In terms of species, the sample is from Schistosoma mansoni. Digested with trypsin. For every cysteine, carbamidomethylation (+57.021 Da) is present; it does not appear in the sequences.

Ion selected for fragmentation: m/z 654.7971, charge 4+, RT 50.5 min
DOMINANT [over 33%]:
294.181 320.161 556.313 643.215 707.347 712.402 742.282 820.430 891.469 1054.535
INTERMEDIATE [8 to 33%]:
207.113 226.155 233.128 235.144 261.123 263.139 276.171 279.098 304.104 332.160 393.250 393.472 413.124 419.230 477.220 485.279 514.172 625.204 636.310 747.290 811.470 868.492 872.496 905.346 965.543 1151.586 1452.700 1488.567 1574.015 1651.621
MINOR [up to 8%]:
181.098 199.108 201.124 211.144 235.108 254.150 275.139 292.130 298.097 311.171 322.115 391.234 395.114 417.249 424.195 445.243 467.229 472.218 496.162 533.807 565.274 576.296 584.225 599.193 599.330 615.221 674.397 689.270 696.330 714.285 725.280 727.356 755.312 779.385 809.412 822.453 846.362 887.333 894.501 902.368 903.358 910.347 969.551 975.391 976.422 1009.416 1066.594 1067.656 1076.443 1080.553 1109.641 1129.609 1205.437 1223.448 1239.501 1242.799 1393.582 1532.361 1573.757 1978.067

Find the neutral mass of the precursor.
The expression (m/z − 1.00728) × 4 evaluates to 2615.159 Da.

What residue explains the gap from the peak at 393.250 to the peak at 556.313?
Delta = 163.063; match: tyrosine (Y) (residue mass 163.063).

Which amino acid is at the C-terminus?
The residue is lysine (K).

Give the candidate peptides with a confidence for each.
{"DCHTEVYCGTHQYPGVGVYVFK": "very strong, 99%"}

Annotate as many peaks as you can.
int(YP-CO) 233.128 | int(VY-CO) 235.144 | int(PGV) 254.150 | int(YP) 261.123 | int(VY) 263.139 | y2-H2O 276.171 | int(QY) 292.130 | y2 294.181 | int(CH) 298.097 | int(PGVG) 311.171 | int(GVY) 320.161 | y3 393.250 | b3-H2O 395.114 | b3 413.124 | int(VGVY) 419.230 | int(GTHQ) 424.195 | b4-H2O 496.162 | b4 514.172 | y4 556.313 | a5 615.221 | b5-H2O 625.204 | b5 643.215 | y6 712.402 | a6 714.285 | b6 742.282 | y7 811.470 | y8 868.492 | b7-H2O 887.333 | b15++ 903.358 | b7 905.346 | y9 965.543 | b10-H2O 1205.437 | b10 1223.448 | b12 1488.567 | b13 1651.621
Probable co-eluting peptide: SAPYALAAEFNR, 2+, precursor 655.33. Ions: y4 565.274 | y5 636.310 | y6 707.347 | y7 820.430 | y8 891.469 | y9 1054.535 | y10 1151.586